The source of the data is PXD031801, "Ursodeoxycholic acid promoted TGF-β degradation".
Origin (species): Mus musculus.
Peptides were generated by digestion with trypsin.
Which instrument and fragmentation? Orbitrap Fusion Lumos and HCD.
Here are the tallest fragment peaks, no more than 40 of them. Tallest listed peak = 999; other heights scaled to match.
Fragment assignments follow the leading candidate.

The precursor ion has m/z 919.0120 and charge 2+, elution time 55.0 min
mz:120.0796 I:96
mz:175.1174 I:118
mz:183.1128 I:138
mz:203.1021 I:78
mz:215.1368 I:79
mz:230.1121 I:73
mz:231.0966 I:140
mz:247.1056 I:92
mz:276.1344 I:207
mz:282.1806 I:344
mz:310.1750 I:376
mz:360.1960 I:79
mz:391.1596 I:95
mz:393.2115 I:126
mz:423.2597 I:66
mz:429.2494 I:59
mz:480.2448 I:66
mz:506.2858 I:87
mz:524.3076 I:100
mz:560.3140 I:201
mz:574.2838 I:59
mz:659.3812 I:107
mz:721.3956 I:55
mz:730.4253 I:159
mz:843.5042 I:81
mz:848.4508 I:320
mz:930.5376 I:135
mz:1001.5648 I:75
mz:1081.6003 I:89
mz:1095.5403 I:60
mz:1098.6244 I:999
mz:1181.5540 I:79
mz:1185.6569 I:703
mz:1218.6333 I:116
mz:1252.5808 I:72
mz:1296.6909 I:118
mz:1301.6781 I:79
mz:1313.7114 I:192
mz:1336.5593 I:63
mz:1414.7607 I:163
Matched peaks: 175.1174 y1 +R | 360.1960 y3 +GQ | 560.3140 y5 +SL | 659.3812 y6 +V | 730.4253 y7 +A | 843.5042 y8 +L | 930.5376 y9 +S | 1001.5648 y10 +A | 1098.6244 y11 +P | 1185.6569 y12 +S | 1313.7114 y13 +Q | 1414.7607 y14 +T | 310.1750 b3 +D(-18.01)IV | 423.2597 b4 +L | 524.3076 b5 +T | 1081.6003 y11-NH3 | 1296.6909 y13-NH3 | 183.1128 a2 | 282.1806 a3 | 215.1368 LT internal | 230.1121 TQ internal
Proposed peptides: {"D(-18.01)IVLTQSPASLAVSLGQR": "85%", "another sequence or form": "15%"}
Modified residues: dehydration on D1
Theoretical neutral mass: 1836.0105 Da
Precursor error: -0.6 ppm
Intensity explained: 69%
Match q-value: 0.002
Neutral mass: 1836.009 Da
Order taken from the database: D1-V3, S14-L15, G16-Q17